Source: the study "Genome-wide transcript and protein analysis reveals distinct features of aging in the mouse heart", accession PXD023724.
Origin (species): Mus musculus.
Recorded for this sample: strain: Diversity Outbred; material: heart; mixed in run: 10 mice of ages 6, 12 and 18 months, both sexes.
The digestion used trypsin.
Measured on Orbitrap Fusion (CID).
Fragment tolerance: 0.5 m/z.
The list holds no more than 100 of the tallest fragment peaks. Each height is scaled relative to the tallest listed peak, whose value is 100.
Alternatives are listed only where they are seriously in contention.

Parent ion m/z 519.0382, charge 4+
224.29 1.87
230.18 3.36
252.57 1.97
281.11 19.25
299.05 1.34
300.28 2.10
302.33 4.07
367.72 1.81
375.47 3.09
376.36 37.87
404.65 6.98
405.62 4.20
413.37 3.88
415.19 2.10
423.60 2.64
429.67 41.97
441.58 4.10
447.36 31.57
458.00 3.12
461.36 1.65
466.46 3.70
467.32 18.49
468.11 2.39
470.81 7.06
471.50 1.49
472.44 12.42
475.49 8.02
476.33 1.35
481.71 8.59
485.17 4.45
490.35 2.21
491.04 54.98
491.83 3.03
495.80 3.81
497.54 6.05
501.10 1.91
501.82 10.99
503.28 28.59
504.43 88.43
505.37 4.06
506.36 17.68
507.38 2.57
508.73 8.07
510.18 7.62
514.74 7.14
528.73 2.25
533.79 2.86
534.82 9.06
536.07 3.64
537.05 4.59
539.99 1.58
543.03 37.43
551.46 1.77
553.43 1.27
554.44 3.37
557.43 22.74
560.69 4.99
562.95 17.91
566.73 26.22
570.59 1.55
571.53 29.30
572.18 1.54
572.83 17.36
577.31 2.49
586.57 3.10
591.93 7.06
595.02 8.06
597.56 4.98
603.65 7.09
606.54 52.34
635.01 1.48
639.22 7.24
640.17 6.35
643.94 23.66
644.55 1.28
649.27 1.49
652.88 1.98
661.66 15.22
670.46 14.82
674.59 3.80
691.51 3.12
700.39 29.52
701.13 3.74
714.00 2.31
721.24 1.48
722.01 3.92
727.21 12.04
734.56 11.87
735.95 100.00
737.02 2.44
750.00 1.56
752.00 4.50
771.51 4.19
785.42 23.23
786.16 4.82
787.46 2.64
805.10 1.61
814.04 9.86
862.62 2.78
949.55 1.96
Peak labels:
y1	376.36
y2	447.36
y7++	470.81
b2	472.44
b6++	475.49
y3	504.43
y3 isotope	505.37
y8++	506.36
y9++	562.95
b3	571.53
y10++	606.54
b9++	643.94
y11-H2O++	661.66
y11++	670.46
y5	674.59
b10++	700.39
b11-H2O++	727.21
b4	734.56
b11++	735.95
y12++	752.00
b12++	785.42
b13++	814.04
b5	862.62
Proposed peptide: (tmt)-LEVYQSIADLAVGAK(tmt) + a calcium ion in place of two protons (+37.947 Da) (site open) (probable)
Protein: Myosin-binding protein C, cardiac-type (Mybpc3, O70468); Location: 541-555; Taxon: Mus musculus; Precursor neutral mass: 2072.124 Da